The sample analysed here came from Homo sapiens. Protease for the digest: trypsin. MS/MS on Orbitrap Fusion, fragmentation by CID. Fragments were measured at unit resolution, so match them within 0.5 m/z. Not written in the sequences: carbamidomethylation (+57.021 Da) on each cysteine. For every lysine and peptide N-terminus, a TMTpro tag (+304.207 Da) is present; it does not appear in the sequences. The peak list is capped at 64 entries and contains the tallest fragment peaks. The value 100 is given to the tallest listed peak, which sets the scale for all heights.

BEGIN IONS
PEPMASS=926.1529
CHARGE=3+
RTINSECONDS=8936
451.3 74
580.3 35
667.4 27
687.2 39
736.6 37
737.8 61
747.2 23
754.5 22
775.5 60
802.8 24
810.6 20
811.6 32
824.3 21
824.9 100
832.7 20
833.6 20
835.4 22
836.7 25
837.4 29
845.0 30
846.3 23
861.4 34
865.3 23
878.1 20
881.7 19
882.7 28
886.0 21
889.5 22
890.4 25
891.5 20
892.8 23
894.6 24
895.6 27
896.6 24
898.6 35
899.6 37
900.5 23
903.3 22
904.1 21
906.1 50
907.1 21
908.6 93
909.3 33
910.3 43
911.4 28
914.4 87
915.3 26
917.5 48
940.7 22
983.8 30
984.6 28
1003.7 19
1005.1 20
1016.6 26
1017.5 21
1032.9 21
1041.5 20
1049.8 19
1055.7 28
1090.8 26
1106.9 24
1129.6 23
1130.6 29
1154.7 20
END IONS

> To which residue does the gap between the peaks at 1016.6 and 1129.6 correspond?
That is a gap of 113.0, so it matches leucine or isoleucine (L/I) (residue mass 113.1).

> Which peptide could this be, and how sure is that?
VADVLDVLNEVDEYSGSSEK
Probability correct: 99%

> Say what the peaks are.
451.3 is y(1) +K, 580.3 is y(2) +E, 667.4 is y(3) +S, 754.5 is y(4) +S, 811.6 is y(5) +G, 898.6 is y(6) +S, 824.3 is y(12)²⁺, 917.5 is b(6), 1016.6 is b(7) +V, 1129.6 is b(8) +L, 687.2 is b(10)²⁺ +NE, 736.6 is b(11)²⁺ +V, 983.8 is b(15)²⁺, 1055.7 is b(17)²⁺ +GS, 889.5 is a(6), 1017.5 is b(7) iso1

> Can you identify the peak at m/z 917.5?
Ion b(6) is the peak at m/z 917.5: the first 6 residues (VADVLD), charge 1+.

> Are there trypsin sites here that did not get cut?
No missed cleavages.

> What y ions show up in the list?
y1, y2, y3, y4, y5, y6 and y12.